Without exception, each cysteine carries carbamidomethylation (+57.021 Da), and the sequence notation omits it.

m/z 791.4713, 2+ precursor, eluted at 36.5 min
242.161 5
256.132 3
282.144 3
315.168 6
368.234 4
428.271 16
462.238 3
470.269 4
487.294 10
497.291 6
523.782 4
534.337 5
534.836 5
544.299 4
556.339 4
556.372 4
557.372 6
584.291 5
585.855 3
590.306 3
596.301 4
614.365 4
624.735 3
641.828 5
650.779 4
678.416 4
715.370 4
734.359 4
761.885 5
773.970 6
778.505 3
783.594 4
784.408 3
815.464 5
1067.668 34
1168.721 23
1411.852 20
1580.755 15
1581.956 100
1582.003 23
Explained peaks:
ion	m/z
y4+	428.27
y5+ +K	556.37
y10+	1067.67
y10++	534.34
y11+ +T	1168.72
y14+ +GSV	1411.85
b4+	315.17
p+	1581.96
y10++ iso1	534.84
Match: GIGSVTPTTVIKPVGR, probability 90%
Mods: none
Formula: C70H124N20O21
Theoretical neutral mass: 1580.9250 Da
Precursor mass error: +1.9 ppm
Backbone bonds with an ion: 6 of 15
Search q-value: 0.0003
Residues the ladder does not order: G1-I2, G3-S4, P7-I11, P13-R16

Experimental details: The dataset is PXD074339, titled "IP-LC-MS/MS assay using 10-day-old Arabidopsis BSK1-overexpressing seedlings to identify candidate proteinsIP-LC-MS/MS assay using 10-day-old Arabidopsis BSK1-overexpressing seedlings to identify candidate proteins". Sample from Arabidopsis thaliana. Digestion of the proteins employed trypsin. Fragment spectra were generated by CID and measured on timsTOF Pro.